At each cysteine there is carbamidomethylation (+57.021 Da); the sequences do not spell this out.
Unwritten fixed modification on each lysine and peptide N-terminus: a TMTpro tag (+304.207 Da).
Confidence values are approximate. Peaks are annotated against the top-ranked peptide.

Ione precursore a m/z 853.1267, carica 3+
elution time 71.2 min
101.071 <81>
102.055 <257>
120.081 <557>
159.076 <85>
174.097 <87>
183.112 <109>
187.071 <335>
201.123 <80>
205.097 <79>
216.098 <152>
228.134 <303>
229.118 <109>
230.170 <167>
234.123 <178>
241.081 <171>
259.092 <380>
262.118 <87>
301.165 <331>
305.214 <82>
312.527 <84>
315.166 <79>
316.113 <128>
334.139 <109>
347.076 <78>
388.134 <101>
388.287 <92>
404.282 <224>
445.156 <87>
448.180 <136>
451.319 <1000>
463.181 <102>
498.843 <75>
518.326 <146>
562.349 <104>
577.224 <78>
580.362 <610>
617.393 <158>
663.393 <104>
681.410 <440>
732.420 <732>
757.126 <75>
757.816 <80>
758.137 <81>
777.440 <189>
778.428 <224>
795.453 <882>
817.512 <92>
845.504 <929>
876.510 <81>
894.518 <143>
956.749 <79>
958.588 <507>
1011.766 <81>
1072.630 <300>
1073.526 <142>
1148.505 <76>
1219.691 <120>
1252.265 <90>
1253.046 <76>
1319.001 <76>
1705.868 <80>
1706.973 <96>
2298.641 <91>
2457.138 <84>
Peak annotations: 451.32 -> y1, 845.50 -> b5, 795.45 -> y4, 732.42 -> b4, 580.36 -> y2, 120.08 -> immonium F, 958.59 -> b6, 681.41 -> y3, 259.09 -> int(EE), 187.07 -> int(GE), 228.13 -> int(IN), 1072.63 -> b7, 102.06 -> immonium E, 404.28 -> b1, 778.43 -> y4-NH3, 777.44 -> y4-H2O, 234.12 -> int(NF-CO), 241.08 -> int(EE-H2O), 617.39 -> b3, 216.10 -> int(NT), 518.33 -> b2, 894.52 -> y5, 448.18 -> int(NFGE), 316.11 -> int(GEE), 1219.69 -> b8, 229.12 -> int(DI), 334.14 -> int(FGE), 562.35 -> y2-H2O, 663.39 -> y3-H2O, 463.18 -> int(FGEE), 388.13 -> int(EEE), 817.51 -> a5, 445.16 -> int(GEEE), 262.12 -> int(NF), 159.08 -> int(GE-CO), 305.21 -> cleaved tag, 876.51 -> y5-H2O, 201.12 -> int(DI-CO), 205.10 -> int(FG), 315.17 -> int(VNT)
Call: VNVDIINFGEEEVNTEK
Confidence in the match: 0.99
PTMs: only the fixed ones; Formula: C100[13C]14H183N23[15N]4O38; Calculated monoisotopic mass: 2556.3568 Da; Precursor mass error: +0.6 ppm; Share of listed intensity explained: 82%; Backbone bonds with an ion: 13 of 16; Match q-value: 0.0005; Observed mass: 2556.358 Da; Order not shown by the fragments: G9-E12

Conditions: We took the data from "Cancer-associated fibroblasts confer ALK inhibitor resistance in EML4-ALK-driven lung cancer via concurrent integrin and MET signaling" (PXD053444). The sample under study is from Homo sapiens. The study asks how cancer-associated fibroblasts make EML4-ALK-driven non-small cell lung cancer cells resistant to ALK kinase inhibitors. Cell-type-specific labelling with amino acid precursors (CTAP) was combined with TMTpro 16-plex expression proteomics to compare cancer cells in monoculture and in coculture with fibroblasts, treated with vehicle (DMSO) or an ALK inhibitor, with 4 replicates each. All runs here are high-pH fractions of one multiplexed pool. Conditions of this sample: run type: fraction series; extract: whole proteome (no phospho-enrichment); tmt channels: vehicle (DMSO) or ALK inhibitor (AL1), monoculture or coculture with fibroblasts, 4 replicates each; fraction: 11. Proteins were proteolysed with trypsin. Instrument = Q Exactive; fragmentation = HCD.